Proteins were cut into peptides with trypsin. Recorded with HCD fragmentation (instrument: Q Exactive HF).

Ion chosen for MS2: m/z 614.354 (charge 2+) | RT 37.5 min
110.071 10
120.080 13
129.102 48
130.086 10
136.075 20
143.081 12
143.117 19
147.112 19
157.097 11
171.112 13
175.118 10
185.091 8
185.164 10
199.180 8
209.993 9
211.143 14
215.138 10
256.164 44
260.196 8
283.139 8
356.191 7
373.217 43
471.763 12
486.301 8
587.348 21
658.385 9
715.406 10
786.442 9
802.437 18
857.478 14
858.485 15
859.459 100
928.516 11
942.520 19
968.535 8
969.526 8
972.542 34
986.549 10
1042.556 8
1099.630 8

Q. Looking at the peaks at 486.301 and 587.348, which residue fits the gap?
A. The residue mass of threonine (T) is 101.048, which matches the gap of 101.047.

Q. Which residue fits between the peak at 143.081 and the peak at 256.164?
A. The gap is 113.083, which matches leucine or isoleucine (L/I), residue mass 113.084.

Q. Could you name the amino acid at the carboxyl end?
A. Arginine, i.e. R.

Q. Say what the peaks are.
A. y(1) = 175.118 | y(3) = 373.217 | y(4) = 486.301 | y(5) = 587.348 | y(6) = 715.406 | y(7) = 802.437 | y(8) = 859.459 | y(9) = 972.542 | b(2) = 143.081 | b(3) = 256.164 | y(3)-NH3 = 356.191 | int(LG-CO) = 143.117 | int(LG) = 171.112 | int(IP) = 211.143 | int(TI) = 215.138

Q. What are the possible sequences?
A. AALLGSQTIPTR
Match probability: 99%

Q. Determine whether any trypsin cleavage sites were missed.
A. It has none.

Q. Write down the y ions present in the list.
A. y1, y3, y4, y5, y6, y7, y8 and y9.